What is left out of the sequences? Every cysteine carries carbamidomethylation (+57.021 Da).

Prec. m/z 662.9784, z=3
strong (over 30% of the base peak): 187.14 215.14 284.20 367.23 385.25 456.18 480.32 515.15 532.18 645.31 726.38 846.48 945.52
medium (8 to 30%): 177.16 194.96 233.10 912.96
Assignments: 187.14 -> y_3^2+ +LLK | 846.48 -> y_7 | 233.10 -> b_2 +TM
First choice: TMMFSEDEAVCVVDLLK, probability 60% / something else, probability 40%
Precursor neutral mass: 1985.913 Da

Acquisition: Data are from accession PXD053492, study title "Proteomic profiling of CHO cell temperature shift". The sample originates from Cricetulus griseus. Sample details: strain: CHO-K1 (monoclonal antibody producing); material: cells; medium: SFM-II; treatment: 37 °C (no shift). Digestion protease: trypsin. Precursors were fragmented using HCD; instrument: Orbitrap Eclipse.